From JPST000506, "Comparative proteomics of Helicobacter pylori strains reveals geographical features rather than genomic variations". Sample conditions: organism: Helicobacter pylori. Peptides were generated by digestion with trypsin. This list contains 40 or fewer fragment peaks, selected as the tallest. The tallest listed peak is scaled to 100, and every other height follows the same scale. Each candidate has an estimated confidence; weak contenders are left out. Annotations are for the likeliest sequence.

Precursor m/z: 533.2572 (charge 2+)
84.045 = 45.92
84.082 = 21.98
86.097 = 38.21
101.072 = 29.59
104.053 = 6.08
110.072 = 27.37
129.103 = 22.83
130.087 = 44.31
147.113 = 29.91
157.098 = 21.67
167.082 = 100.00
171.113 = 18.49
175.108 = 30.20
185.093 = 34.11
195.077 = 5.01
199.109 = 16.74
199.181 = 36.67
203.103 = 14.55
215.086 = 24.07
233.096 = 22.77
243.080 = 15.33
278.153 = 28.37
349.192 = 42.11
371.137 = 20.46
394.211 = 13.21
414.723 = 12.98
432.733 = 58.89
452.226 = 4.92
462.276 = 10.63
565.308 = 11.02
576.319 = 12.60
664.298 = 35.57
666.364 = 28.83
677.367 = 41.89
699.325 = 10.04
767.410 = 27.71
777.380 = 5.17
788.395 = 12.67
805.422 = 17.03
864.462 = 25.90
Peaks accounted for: 147.113 = y1 | 278.153 = y2 | 349.192 = y3 | 462.276 = y4 | 576.319 = y5 | 677.367 = y6 | 805.422 = y7 | 129.103 = y1-H2O | 130.087 = y1-NH3 | 788.395 = y7-NH3 | 394.211 = y7-H2O++ | 243.080 = b2-H2O | 371.137 = b3-H2O | 233.096 = a2 | 84.045 = immonium E-H2O | 84.082 = immonium K-NH3 | 86.097 = immonium L/I | 101.072 = immonium Q | 104.053 = immonium M
Top candidate: EMQTNIAMK, probability 99%
Modified residues: none | Calculated monoisotopic mass: 1064.4995 Da | Precursor mass error: +0.4 ppm | Share of listed intensity explained: 46% | Bond coverage: 7 of 8 | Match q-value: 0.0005 | Organism: Helicobacter pylori | Measured neutral mass: 1064.500 Da | Stretches of unproven order: E1-M2
Probable second peptide in the scan: TTPTTLNYR, 2+, precursor 533.78. Ions: 203.103 = b2 | 452.226 = y3 | 565.308 = y4 | 666.364 = y5 | 767.410 = y6 | 864.462 = y7